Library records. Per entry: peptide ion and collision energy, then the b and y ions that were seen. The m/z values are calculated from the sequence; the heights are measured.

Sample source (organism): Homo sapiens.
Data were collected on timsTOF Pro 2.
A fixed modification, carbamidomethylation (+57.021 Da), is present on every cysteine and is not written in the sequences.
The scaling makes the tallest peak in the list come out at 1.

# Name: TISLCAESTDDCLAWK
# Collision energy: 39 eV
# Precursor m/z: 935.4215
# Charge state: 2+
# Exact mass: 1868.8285
mass/charge	RA	assignment
333.192	0.527	y(2)
404.229	0.902	y(3)
415.255	0.964	b(4)
575.286	0.750	b(5)
646.323	0.438	b(6)
677.344	0.706	y(5)
775.365	0.714	b(7)
792.371	0.473	y(6)
907.398	1.000	y(7)
963.445	0.661	b(9)
1008.445	0.205	y(8)
1078.472	0.366	b(10)
1095.478	0.544	y(9)
1224.520	0.679	y(10)
1295.557	0.384	y(11)
1353.530	0.402	b(12)
1455.588	0.946	y(12)
1537.651	0.411	b(14)
1568.672	0.286	y(13)
1655.704	0.179	y(14)

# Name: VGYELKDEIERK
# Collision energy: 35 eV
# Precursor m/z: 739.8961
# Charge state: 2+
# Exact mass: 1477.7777
mass/charge	RA	assignment
303.214	0.669	y(2)
320.160	0.166	b(3)
432.257	1.000	y(3)
449.203	0.576	b(4)
562.287	0.238	b(5)
789.410	0.318	y(6)
805.409	0.245	b(7)
917.505	0.576	y(7)
1030.589	0.238	y(8)

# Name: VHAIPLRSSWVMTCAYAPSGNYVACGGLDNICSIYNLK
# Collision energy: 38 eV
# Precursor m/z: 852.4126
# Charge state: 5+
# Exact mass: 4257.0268
mass/charge	RA	assignment
237.135	0.489	b(2)
518.309	0.399	b(5)
537.303	0.431	y(4)
574.322	0.787	b(10) 2+
623.856	0.995	b(11) 2+
650.387	0.441	y(5)
733.869	0.569	y(13) 2+
737.419	0.925	y(6)
739.900	0.521	b(13) 2+
819.916	0.569	b(14) 2+
849.403	0.851	y(15) 2+
855.434	0.458	b(15) 2+
897.450	1.000	y(7)
936.966	0.575	b(16) 2+
972.485	0.441	b(17) 2+
1064.527	0.575	b(19) 2+
1150.059	0.500	b(21) 2+
1158.043	0.447	y(21) 2+
1193.562	0.351	y(22) 2+
1239.604	0.303	y(10)
1246.705	0.319	b(11)
1316.644	0.160	b(24) 2+
1409.709	0.245	y(12)

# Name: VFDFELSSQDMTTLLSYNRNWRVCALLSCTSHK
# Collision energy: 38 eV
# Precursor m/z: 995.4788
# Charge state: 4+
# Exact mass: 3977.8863
mass/charge	RA	assignment
362.171	0.700	b(3)
638.282	0.369	b(5)
751.366	1.000	b(6)
838.398	0.331	b(7)
925.430	0.454	b(8)

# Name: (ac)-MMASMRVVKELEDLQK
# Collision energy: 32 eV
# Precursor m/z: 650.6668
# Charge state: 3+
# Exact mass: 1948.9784
mass/charge	RA	assignment
305.099	0.363	b(2)
375.658	0.132	b(6) 2+
388.255	0.326	y(3)
501.777	0.526	y(8) 2+
600.845	0.511	y(10) 2+
603.296	0.500	b(10) 2+
632.325	0.242	y(5)
678.896	0.437	y(11) 2+
724.359	0.047	b(12) 2+
744.416	0.674	y(12) 2+
745.409	0.295	y(6)
750.310	0.195	b(6)
781.872	0.521	b(13) 2+
787.932	0.479	y(13) 2+
823.451	0.484	y(14) 2+
849.378	0.484	b(7)
874.452	0.290	y(7)
888.971	1.000	y(15) 2+
902.444	0.616	b(15) 2+
948.446	0.995	b(8)
1002.547	0.216	y(8)
1076.541	0.321	b(9)

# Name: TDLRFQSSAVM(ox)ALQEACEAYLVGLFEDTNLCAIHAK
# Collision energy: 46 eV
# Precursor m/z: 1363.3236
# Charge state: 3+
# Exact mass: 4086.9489
mass/charge	RA	assignment
794.893	1.000	y(14) 2+
1027.535	0.629	y(9)
1105.564	0.855	b(10)
1162.556	0.969	y(20) 2+
1201.062	0.392	b(21) 2+
1271.605	0.340	y(11)
1588.779	0.546	y(14)

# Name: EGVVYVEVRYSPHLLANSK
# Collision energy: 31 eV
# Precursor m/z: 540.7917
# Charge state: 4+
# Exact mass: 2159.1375
mass/charge	RA	assignment
234.145	0.245	y(2)
286.140	0.167	b(3)
348.188	0.193	y(3)
385.208	0.138	b(4)
391.730	0.302	y(7) 2+
419.225	0.469	y(4)
440.256	0.339	y(8) 2+
532.309	0.896	y(5)
565.304	0.214	y(10) 2+
641.327	0.086	b(11) 2+
643.354	0.664	y(11) 2+
645.393	0.802	y(6)
647.340	0.487	b(6)
692.888	0.276	y(12) 2+
757.410	0.805	y(13) 2+
758.383	0.156	b(13) 2+
782.452	0.482	y(7)
806.944	0.659	y(14) 2+
814.925	0.260	b(14) 2+
871.467	0.143	b(15) 2+
879.505	0.109	y(8)
888.476	1.000	y(15) 2+
938.010	0.266	y(16) 2+
966.537	0.062	y(9)
1129.600	0.208	y(10)
1285.701	0.188	y(11)

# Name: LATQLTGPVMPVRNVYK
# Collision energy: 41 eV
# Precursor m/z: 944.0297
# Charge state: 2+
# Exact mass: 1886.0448
mass/charge	RA	assignment
310.176	1.000	y(2)
409.245	0.859	y(3)
414.235	0.528	b(4)
527.319	0.155	b(5)
628.366	0.620	b(6)
685.388	0.401	b(7)
875.510	0.697	y(7)
1006.550	0.338	y(8)
1012.550	0.380	b(10)
1202.671	0.521	y(10)
1259.693	0.253	y(11)
1360.741	0.169	y(12)
1577.883	0.416	b(15)

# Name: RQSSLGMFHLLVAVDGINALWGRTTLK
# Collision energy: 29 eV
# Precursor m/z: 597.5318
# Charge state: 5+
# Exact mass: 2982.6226
mass/charge	RA	assignment
431.251	0.646	y(7) 2+
459.231	0.564	b(4)
487.793	0.483	y(8) 2+
522.756	1.000	b(9) 2+
523.311	0.762	y(9) 2+
572.315	0.494	b(5)
579.298	1.000	b(10) 2+
580.333	0.837	y(10) 2+
635.840	0.860	b(11) 2+
636.875	0.488	y(11) 2+
665.385	0.616	y(12) 2+
675.415	0.355	y(6)
685.374	0.378	b(12) 2+
720.893	0.709	b(13) 2+
722.899	0.826	y(13) 2+
760.377	0.622	b(7)
861.494	0.593	y(7)
907.445	0.465	b(8)
1045.615	0.233	y(9)

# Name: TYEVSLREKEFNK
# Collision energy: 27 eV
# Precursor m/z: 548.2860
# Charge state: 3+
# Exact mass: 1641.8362
mass/charge	RA	assignment
265.118	0.170	b(2)
394.161	0.081	b(3)
408.224	0.128	y(3)
537.267	0.072	y(4)
575.814	0.166	y(9) 2+
625.349	0.209	y(10) 2+
689.870	1.000	y(11) 2+
771.402	0.399	y(12) 2+
1150.621	0.104	y(9)

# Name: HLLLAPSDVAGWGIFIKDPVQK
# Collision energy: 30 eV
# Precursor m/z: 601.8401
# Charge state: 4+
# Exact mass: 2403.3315
mass/charge	RA	assignment
251.150	0.287	b(2)
275.171	0.356	y(2)
364.234	0.299	b(3)
471.293	0.594	y(4)
473.771	0.524	b(9) 2+
477.318	0.660	b(4)
548.355	1.000	b(5)
572.840	0.287	y(10) 2+
586.320	0.410	y(5)
665.880	0.484	y(11) 2+
694.390	0.705	y(12) 2+
714.414	0.504	y(6)
729.909	0.771	y(13) 2+
732.440	0.377	b(7)
779.443	0.369	y(14) 2+
827.499	0.316	y(7)
836.956	0.299	y(15) 2+
847.467	0.611	b(8)
880.473	0.336	y(16) 2+
946.536	0.299	b(9)
974.567	0.246	y(8)
1017.573	0.168	b(10)
1087.651	0.271	y(9)
1144.672	0.160	y(10)
1330.752	0.188	y(11)